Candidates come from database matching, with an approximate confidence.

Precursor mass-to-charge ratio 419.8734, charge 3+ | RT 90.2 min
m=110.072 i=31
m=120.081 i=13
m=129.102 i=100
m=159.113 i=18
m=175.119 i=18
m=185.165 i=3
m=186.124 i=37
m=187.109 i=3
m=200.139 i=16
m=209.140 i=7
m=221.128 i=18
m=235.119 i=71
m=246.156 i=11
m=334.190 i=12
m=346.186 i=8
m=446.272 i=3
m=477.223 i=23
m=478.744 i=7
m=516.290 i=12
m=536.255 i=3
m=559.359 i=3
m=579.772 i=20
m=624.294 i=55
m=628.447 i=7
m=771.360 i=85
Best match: VSDGKFFMNGR
Assignment confidence: 0.99
Close rivals: nothing close
Modified residues: none
Precursor mass error: +0.9 ppm
Cleavages seen: 8 of 10
From protein: Beta-ketoacyl-acyl-carrier-protein synthase I (PP_4379, Q88ES4)
Protein positions: 193-203
Species: Pseudomonas putida
Precursor neutral mass: 1256.598 Da
Residues whose order the peaks leave open: G4-K5, N9-G10
Peaks accounted for: {"y6": 771.360, "y5": 624.294, "internal-GK": 186.124, "y4": 477.223, "y10++": 579.772, "a2": 159.113, "y1": 175.119, "imm. F": 120.081, "y3": 346.186, "y8++": 478.744, "b2": 187.109, "y9++": 536.255}

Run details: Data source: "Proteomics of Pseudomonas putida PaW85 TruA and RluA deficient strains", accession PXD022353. Material from Pseudomonas putida KT2440 was analysed. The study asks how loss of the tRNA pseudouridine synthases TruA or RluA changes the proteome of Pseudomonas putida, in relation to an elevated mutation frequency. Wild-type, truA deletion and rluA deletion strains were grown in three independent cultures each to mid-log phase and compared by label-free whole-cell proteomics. Sample conditions: strain: PaW85 (KT2440 isogenic); material: whole cells; genotype: truA deletion; medium: M9 glucose + casamino acids; time: mid-log phase. enzyme=trypsin. The data come from LTQ Orbitrap XL.